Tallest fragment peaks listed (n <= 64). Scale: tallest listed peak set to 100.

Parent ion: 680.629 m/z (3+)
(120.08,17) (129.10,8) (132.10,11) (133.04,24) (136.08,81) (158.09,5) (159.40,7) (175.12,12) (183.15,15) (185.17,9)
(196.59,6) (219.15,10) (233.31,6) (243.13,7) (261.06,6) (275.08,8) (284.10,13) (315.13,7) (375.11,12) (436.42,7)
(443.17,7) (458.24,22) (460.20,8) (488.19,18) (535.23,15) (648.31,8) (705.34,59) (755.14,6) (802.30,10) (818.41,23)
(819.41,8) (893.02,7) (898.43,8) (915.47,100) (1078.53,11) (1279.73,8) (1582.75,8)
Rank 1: (+43.01)-GC(+57.02)NIENAC(+57.02)YPLGIC(+57.02)AER - 0.90
Modified residues: carbamylation on the N-terminus, carbamidomethylation on C2, carbamidomethylation on C8 and carbamidomethylation on C14
Intensity explained: 72%
Cleavages seen: 11 of 16
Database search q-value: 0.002
Source protein: Cytidine deaminase (CDA, P32320)
Protein positions: 52-68
Organism: Homo sapiens
Observed mass: 2038.865 Da
Order taken from the database: G1-C2, E5-A7, C14-E16
Interpreted peaks: immonium C(cam) at 133.04; immonium Y at 136.08; y1-17 at 158.09; y1 at 175.12; internal IE at 243.13; b2 at 261.06; internal C(+57.02)N at 275.08; b3 at 375.11; y8^2 at 458.24; b4 at 488.19; y4 at 535.23; y5 at 648.31; y6 at 705.34; b7 at 802.30; y7 at 818.41; y8-17 at 898.43; y8 at 915.47; y9 at 1078.53

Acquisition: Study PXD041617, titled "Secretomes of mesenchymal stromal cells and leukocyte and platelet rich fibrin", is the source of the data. Organism: Homo sapiens. The sample: material: L-PRF conditioned medium; extract: conditioned medium, 3 kDa ultrafiltration. Proteins were digested with trypsin. Measured on LTQ Orbitrap Elite (HCD).